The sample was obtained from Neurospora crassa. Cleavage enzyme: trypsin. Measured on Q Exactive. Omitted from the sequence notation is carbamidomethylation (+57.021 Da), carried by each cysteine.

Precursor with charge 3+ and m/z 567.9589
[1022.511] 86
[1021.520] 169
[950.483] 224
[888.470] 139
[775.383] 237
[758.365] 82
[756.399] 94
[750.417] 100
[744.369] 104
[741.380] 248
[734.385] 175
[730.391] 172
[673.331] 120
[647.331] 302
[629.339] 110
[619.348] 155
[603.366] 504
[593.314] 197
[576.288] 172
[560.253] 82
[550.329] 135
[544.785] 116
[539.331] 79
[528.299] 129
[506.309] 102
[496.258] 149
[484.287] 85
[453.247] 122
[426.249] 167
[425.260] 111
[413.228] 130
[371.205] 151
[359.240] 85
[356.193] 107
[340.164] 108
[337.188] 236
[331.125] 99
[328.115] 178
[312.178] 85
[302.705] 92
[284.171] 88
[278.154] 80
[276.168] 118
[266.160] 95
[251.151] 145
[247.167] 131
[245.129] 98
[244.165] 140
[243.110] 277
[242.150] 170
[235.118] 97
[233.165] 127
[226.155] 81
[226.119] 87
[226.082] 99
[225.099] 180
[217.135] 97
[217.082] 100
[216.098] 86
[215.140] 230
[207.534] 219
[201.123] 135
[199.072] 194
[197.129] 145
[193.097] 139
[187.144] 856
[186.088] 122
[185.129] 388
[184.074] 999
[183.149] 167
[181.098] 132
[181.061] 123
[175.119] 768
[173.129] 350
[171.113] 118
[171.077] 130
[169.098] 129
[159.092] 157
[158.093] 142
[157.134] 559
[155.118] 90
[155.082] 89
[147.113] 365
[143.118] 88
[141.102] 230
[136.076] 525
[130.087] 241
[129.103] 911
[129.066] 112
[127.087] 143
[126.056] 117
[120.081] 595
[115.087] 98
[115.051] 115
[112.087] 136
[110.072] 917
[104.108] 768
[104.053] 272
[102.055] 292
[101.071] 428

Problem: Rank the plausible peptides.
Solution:
1. ESELLGGQLQAYHTR | 0.99

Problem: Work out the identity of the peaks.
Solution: 175.119 y1+ +R | 276.168 y2+ +T | 413.228 y3+ +H | 576.288 y4+ +Y | 647.331 y5+ +A | 775.383 y6+ +Q | 888.470 y7+ +L | 217.082 b2+ +ES | 158.093 y1-NH3+ | 758.365 y6-NH3+ | 734.385 y13-H2O++ | 199.072 b2-H2O+ | 328.115 b3-H2O+ | 102.055 a1+ | 243.110 int. GGQ | 356.193 int. LGGQ | 101.071 immonium Q | 110.072 immonium H | 112.087 immonium R-NH3 | 136.076 immonium Y

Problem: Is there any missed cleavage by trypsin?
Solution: None present.

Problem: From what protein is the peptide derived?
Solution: Cytochrome b-c1 complex subunit 2, mitochondrial (ucr-1, O60044), residues 100 to 114.

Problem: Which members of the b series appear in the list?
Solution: b2.